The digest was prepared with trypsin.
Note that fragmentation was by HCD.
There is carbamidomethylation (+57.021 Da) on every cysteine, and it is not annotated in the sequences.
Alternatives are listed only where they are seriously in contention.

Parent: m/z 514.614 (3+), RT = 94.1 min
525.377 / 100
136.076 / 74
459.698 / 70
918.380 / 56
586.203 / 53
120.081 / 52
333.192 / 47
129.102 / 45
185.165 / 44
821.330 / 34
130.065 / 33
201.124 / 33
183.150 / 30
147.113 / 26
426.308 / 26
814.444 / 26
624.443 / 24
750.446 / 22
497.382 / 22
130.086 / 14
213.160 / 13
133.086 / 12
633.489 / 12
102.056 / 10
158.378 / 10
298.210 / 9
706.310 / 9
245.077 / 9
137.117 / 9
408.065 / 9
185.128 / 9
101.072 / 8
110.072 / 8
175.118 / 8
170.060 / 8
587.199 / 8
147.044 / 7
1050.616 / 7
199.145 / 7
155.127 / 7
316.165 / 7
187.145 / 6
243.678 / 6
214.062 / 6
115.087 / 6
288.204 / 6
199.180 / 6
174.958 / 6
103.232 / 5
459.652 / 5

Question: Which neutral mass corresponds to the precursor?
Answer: (m/z − 1.00728) × 3 = 1540.820 Da.

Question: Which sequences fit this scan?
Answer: {"KVVVVVPN[Deamidated]EEDWK": "very high"}

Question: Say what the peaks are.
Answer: y_1 = 147.113; y_2 = 333.192; y_5 = 706.310; y_6 = 821.330; y_7 = 918.380; y_7++ = 459.698; b_4 = 426.308; b_5 = 525.377; b_6 = 624.443; y_1-H2O = 129.102; y_1-NH3 = 130.086; y_2-NH3 = 316.165; a_5 = 497.382; internal VVV = 298.210; internal PN[Deamidated]EED = 586.203; imm(E) = 102.056

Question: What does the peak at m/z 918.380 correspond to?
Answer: You are looking at y_7 at m/z 918.380, which corresponds to the last 7 residues (PNEEDWK), charge 1+.

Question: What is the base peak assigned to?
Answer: For m/z 525.377, the assignment is b_5: the first 5 residues (KVVVV), charge 1+.